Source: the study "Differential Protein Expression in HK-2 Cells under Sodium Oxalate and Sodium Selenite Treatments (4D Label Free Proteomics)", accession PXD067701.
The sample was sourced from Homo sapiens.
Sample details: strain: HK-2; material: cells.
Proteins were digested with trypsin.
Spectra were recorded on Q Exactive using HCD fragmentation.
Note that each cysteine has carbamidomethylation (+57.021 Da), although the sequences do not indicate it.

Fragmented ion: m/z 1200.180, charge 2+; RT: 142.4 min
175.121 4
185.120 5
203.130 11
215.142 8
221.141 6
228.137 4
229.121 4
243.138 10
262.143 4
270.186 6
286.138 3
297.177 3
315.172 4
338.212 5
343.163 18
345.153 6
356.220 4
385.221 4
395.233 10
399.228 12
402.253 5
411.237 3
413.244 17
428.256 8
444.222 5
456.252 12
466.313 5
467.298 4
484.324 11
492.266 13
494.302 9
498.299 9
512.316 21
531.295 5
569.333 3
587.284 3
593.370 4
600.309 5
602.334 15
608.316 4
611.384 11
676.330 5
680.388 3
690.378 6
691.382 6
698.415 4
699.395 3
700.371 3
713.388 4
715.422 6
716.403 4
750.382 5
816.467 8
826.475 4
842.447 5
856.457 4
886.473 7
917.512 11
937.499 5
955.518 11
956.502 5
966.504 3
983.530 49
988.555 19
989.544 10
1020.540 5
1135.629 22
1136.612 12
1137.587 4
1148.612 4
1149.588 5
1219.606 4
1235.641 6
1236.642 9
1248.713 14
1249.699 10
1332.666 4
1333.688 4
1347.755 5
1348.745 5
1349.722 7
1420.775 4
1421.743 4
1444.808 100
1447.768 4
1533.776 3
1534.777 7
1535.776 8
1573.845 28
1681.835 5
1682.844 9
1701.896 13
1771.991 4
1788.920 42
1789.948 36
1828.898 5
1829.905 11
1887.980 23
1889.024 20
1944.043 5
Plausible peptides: {"EIIGVVSQEPVLFATTIAENIR": "confident"}
Formula: C108H179N27O34
Theoretical neutral mass: 2398.3108 Da
Matched intensity: 43%
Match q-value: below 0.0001
Order not fixed by the main ion series: E1-I2, N20-I21
Assigned peaks:
- y1, 175.12
- y3, 402.25
- y4, 531.30
- y5, 602.33
- y6, 715.42
- y7, 816.47
- y8, 917.51
- y9, 988.56
- y10, 1135.63
- y11, 1248.71
- y12, 1347.76
- y13, 1444.81
- y14, 1573.85
- y15, 1701.90
- b2, 243.14
- b3, 356.22
- b4, 413.24
- b5, 512.32
- b6, 611.38
- b7, 698.42
- b8, 826.48
- b9, 955.52
- y3-17, 385.22
- y15-18^2+, 842.45
- y16-17^2+, 886.47
- b3-18, 338.21
- b4-18, 395.23
- b5-18, 494.30
- b6-18, 593.37
- b7-18, 680.39
- b9-18, 937.50
- a2, 215.14
- NI internal, 228.14
- IGV internal, 270.19
- VSQ internal, 315.17